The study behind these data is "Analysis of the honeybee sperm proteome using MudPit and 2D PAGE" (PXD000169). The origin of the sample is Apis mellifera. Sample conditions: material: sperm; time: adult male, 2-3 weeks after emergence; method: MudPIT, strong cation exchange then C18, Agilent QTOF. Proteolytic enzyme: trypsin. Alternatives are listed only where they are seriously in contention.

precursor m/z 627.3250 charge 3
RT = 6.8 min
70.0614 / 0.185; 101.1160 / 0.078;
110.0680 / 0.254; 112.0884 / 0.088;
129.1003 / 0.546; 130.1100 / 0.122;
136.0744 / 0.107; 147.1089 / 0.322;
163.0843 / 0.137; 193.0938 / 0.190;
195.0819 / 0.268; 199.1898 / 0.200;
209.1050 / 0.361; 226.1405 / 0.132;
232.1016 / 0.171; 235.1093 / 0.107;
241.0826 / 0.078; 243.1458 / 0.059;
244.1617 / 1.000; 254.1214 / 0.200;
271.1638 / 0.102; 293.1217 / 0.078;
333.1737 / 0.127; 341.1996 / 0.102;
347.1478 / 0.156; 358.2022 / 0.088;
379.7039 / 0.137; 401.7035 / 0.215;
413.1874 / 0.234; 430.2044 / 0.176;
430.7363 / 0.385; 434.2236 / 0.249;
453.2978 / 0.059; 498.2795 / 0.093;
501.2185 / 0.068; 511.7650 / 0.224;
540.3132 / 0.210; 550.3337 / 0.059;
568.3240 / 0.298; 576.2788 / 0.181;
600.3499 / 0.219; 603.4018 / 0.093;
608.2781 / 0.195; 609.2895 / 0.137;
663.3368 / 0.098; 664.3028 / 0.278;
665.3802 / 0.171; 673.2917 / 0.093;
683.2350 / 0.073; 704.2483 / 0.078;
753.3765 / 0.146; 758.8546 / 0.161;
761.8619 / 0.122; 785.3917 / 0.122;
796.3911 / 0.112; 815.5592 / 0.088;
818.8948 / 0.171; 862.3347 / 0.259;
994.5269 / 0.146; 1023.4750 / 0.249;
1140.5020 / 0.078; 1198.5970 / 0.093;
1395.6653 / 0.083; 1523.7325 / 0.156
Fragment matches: y1 (147.1089) | y2 (244.1617) | y3 (358.2022) | y5 (600.3499) | y10++ (608.2781) | b2++ (136.0744) | b5 (568.3240) | b6 (665.3802) | b6++ (333.1737) | b7++ (401.7035) | b9++ (511.7650) | b10++ (576.2788) | b13++ (761.8619) | b14++ (818.8948) | y1-H2O (129.1003) | y14-H2O++ (796.3911) | b2-NH3 (254.1214) | b7-NH3 (785.3917) | b13-NH3++ (753.3765) | a2 (243.1458) | a5 (540.3132) | int(EENK) (501.2185) | imm(P) (70.0614) | imm(H) (110.0680) | imm(R-NH3) (112.0884)
Proposed peptides:
#1 RNPISPHGYEENKNPK | strong, 90%
Chemical formula: C81H126N26O26
Matched intensity: 48%
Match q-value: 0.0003
Protein match: Uncharacterized protein LOC100578821 (LOC100578821, A0A7M7L5B8)
Location: 373-388
Protein's organism: Apis mellifera
Order taken from the database: R1-N2, P3-S5, G8-Y9, N12-K13